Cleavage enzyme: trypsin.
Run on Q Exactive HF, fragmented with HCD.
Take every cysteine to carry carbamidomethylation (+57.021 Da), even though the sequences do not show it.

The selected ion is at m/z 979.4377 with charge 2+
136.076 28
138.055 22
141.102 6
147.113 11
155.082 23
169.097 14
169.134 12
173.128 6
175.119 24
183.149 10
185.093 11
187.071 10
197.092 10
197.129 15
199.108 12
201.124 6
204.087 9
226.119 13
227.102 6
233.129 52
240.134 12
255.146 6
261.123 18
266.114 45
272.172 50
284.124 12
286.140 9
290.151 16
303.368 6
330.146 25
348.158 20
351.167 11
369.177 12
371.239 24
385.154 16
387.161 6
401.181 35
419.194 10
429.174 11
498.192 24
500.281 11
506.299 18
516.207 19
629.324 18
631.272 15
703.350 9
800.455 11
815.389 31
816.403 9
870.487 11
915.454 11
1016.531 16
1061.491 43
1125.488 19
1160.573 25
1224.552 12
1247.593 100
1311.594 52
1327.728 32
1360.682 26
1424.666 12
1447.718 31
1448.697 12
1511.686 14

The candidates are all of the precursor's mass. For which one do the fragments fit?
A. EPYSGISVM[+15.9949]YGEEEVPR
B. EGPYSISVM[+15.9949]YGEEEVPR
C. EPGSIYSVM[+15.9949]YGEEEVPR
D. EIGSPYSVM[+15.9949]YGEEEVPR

B

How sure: near certain
Identified fragments:
Y immonium: 136.076
y1: 175.119
b2: 187.071
y2-NH3: 255.146
b3-H2O: 266.114
y2: 272.172
b3: 284.124
y3: 371.239
b4-H2O: 429.174
y4: 500.281
b5-H2O: 516.207
y5: 629.324
y7: 815.389
y9-CH4SO: 1061.491
y9: 1125.488
y10: 1224.552
y11-CH4SO: 1247.593
y11: 1311.594
y12-CH4SO: 1360.682
y12: 1424.666
y13: 1511.686